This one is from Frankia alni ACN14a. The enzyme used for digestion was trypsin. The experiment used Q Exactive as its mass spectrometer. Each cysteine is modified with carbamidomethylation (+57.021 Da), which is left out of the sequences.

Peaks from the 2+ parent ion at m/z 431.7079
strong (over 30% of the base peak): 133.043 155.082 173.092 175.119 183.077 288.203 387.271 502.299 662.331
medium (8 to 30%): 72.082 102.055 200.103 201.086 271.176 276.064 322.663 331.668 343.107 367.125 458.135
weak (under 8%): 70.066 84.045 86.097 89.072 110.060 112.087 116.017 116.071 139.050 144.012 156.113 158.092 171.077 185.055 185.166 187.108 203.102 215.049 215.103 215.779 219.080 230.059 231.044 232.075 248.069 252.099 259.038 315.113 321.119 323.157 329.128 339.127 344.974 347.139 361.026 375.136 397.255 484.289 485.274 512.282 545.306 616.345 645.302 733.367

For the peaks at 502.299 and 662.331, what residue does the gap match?
Spacing 160.032 -> cysteine (C) with carbamidomethylation, residue mass 160.031.

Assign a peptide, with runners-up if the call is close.
EACDVLR (99%)

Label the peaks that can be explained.
175.119 -> y1 | 288.203 -> y2 | 387.271 -> y3 | 502.299 -> y4 | 662.331 -> y5 | 331.668 -> y5 2+ | 733.367 -> y6 | 201.086 -> b2 | 158.092 -> y1-NH3 | 271.176 -> y2-NH3 | 484.289 -> y4-H2O | 485.274 -> y4-NH3 | 645.302 -> y5-NH3 | 322.663 -> y5-H2O 2+ | 323.157 -> y5-NH3 2+ | 183.077 -> b2-H2O | 343.107 -> b3-H2O | 458.135 -> b4-H2O | 102.055 -> a1 | 173.092 -> a2 | 187.108 -> int. DV-CO | 215.103 -> int. DV | 232.075 -> int. AC | 248.069 -> int. CD-CO | 276.064 -> int. CD | 375.136 -> int. CDV | 72.082 -> Imm-V | 84.045 -> Imm-E-H2O | 86.097 -> Imm-L/I | 112.087 -> Imm-R-NH3 | 133.043 -> Imm-C(cam)

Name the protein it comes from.
Transaldolase (tal, Q0RH18), residues 87 to 93.

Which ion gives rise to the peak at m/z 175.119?
m/z 175.119 corresponds to y1, i.e. the last residue (R), charge 1+.